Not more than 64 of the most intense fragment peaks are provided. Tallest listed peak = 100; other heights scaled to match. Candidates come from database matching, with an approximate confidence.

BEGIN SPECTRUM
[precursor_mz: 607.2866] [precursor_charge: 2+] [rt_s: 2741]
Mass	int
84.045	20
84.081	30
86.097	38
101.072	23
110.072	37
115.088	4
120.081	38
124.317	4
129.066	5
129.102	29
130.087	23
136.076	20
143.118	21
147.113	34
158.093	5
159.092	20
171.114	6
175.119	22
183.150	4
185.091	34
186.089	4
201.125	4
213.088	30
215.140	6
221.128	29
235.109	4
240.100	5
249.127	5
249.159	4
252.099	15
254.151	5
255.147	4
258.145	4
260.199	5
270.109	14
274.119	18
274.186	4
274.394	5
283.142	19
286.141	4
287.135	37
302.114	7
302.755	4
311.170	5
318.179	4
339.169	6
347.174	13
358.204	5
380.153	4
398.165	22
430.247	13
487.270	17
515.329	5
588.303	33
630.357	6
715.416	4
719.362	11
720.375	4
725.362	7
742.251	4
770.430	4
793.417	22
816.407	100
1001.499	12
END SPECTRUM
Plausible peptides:
  DPGQPMTGPWK (prob. 0.99)
Modified residues: none
Elemental formula: C54H80N14O16S
Bonds covered: 8 of 10
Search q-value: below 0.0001
Protein match: LD37516p (Dmel\CG11771, Q9VC06)
Order not shown by the fragments: D1-P2, P9-W10
Identified fragments: Imm-Q-NH3 = 84.045; Imm-K-NH3 = 84.081; Imm-Q = 101.072; y(1)-H2O = 129.102; y(1)-NH3 = 130.087; y(1) = 147.113; internal GQ-CO = 158.093; Imm-W = 159.092; a(2) = 185.091; internal GQ = 186.089; b(2) = 213.088; b(3)-H2O = 252.099; b(3) = 270.109; internal PGQ = 283.142; b(4)-H2O = 380.153; b(4) = 398.165; y(3) = 430.247; y(4) = 487.270; y(5) = 588.303; y(6) = 719.362; y(7) = 816.407; y(9) = 1001.499

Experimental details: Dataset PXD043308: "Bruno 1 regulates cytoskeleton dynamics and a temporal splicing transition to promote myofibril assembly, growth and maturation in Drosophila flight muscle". The biological source of the sample is Drosophila melanogaster. Dissected flight muscle (30 flies per sample) processed with iST kit (trypsin); peptides separated on 25 cm C18 nanoLC column, 100 min gradient; Q Exactive HF, data-dependent top-10 acquisition, label-free. The sample: material: flight muscle. Proteins were subjected to digestion with trypsin. Note that the data were acquired on Q Exactive HF with HCD fragmentation.